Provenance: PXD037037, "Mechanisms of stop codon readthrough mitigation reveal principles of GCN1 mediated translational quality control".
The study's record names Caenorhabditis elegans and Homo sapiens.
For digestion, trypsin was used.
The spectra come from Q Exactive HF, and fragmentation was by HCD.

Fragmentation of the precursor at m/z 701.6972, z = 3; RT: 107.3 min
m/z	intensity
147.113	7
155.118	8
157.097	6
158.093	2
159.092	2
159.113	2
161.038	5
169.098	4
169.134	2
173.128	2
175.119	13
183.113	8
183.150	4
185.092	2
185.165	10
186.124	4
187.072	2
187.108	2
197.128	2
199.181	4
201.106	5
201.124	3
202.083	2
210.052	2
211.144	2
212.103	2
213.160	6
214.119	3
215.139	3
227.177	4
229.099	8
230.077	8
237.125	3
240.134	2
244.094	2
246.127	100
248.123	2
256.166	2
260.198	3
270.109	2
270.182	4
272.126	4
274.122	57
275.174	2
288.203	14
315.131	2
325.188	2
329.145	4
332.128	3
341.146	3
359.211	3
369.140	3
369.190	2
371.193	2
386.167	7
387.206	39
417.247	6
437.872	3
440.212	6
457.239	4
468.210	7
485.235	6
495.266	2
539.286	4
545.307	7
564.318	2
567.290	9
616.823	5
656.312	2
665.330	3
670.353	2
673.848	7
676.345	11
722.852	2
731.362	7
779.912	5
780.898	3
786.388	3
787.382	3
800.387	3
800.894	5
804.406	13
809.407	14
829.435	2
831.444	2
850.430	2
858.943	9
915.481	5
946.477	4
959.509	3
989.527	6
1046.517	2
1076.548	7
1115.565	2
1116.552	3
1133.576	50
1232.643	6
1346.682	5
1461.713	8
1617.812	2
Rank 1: C[Carbamidomethyl]LLVGVDNVGSK[Carbamidomethyl]QMQEIR
Estimated confidence: highly likely, 90%
Competing matches: none close
Mods: carbamidomethylation on C1 and carbamidomethylation on K12
Chemical formula: C87H151N27O29S2
Precursor mass error: +4.1 ppm
Bonds covered: 16 of 17
Protein: Large ribosomal subunit protein uL10 (rplp-0, Q93572)
Position in protein: 27-44
Measured neutral mass: 2102.070 Da
Stretches of unproven order: C1-L2
What each peak is:
m/z 175.119: y(1)
m/z 288.203: y(2)
m/z 417.247: y(3)
m/z 545.307: y(4)
m/z 676.345: y(5)
m/z 804.406: y(6)
m/z 989.527: y(7)
m/z 495.266: y(7)(2+)
m/z 1076.548: y(8)
m/z 1133.576: y(9)
m/z 567.290: y(9)(2+)
m/z 1232.643: y(10)
m/z 616.823: y(10)(2+)
m/z 1346.682: y(11)
m/z 673.848: y(11)(2+)
m/z 1461.713: y(12)
m/z 731.362: y(12)(2+)
m/z 780.898: y(13)(2+)
m/z 1617.812: y(14)
m/z 809.407: y(14)(2+)
m/z 858.943: y(15)(2+)
m/z 915.481: y(16)(2+)
m/z 274.122: b(2)
m/z 387.206: b(3)
m/z 158.093: y(1)-NH3
m/z 786.388: y(6)-H2O
m/z 787.382: y(6)-NH3
m/z 1115.565: y(9)-H2O
m/z 1116.552: y(9)-NH3
m/z 665.330: y(11)-NH3(2+)
m/z 722.852: y(12)-NH3(2+)
m/z 800.894: y(14)-NH3(2+)
m/z 850.430: y(15)-NH3(2+)
m/z 369.190: b(3)-H2O
m/z 246.127: a(2)
m/z 359.211: a(3)
m/z 157.097: int VG
m/z 185.165: int LV-CO
m/z 186.124: int NV-CO
m/z 199.181: int LL-CO
m/z 202.083: int DN-CO
m/z 213.160: int LV
m/z 214.119: int NV
m/z 227.177: int LL
m/z 230.077: int DN
m/z 256.166: int VGV
m/z 270.182: int LVG
m/z 272.126: int GVD
m/z 329.145: int VDN
m/z 371.193: int QEI
m/z 386.167: int GVDN